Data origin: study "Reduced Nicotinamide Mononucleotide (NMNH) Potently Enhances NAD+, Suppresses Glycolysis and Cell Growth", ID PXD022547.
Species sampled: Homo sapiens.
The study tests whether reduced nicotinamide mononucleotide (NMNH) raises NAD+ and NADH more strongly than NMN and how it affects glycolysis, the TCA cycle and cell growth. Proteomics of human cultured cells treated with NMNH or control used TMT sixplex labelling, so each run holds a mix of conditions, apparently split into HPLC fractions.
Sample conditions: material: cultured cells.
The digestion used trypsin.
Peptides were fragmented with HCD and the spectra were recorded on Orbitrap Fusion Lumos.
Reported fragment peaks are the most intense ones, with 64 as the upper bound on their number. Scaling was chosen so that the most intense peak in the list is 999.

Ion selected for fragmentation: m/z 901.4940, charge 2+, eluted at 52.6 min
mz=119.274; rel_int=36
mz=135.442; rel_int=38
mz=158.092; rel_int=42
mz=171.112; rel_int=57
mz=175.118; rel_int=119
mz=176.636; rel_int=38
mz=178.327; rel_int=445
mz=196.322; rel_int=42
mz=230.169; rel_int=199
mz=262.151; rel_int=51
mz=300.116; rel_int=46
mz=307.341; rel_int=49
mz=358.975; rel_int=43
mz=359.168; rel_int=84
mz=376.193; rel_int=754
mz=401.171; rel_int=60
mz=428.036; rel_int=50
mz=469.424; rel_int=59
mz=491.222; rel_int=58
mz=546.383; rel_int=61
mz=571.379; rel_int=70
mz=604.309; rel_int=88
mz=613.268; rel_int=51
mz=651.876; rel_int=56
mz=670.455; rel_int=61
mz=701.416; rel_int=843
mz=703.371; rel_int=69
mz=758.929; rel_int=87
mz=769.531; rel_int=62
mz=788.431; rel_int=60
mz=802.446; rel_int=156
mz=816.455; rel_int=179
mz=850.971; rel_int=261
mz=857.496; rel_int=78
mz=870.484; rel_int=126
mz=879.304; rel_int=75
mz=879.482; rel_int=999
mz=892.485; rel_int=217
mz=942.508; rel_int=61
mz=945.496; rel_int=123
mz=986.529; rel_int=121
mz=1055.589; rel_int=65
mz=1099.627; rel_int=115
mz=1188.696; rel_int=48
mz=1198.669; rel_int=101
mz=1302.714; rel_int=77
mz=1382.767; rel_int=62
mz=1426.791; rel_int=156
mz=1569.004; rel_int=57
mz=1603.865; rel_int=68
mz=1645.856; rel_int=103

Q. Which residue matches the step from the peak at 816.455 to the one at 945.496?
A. Observed 129.041, residue mass 129.043, matched to glutamate (E).

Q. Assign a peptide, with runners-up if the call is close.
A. TPSDVK(tmt)ELVLDNSR, probability 99%

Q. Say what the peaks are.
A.
158.092 y1-NH3
171.112 a2
175.118 y1
230.169 intact tag
262.151 y2
300.116 PSD internal
359.168 y3-NH3
376.193 y3
401.171 b4
491.222 y4
604.309 y5
651.876 y9++
701.416 y10++
703.371 y6
758.929 y11++
802.446 y12++
816.455 y7
850.971 y13++
857.496 b6
892.485 parent-H2O++
945.496 y8
986.529 b7
1099.627 b8
1198.669 b9
1426.791 b11
1603.865 y12

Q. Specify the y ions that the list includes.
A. y1, y2, y3, y4, y5, y6, y7, y8, y9, y10, y11, y12 and y13.

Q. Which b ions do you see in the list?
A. b4, b6, b7, b8, b9 and b11.

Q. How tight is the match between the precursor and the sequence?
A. m/z (calc) = 901.4965; error = -2.8 ppm.

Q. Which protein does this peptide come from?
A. Acidic leucine-rich nuclear phosphoprotein 32 family member A (ANP32A, P39687), residues 15 to 28.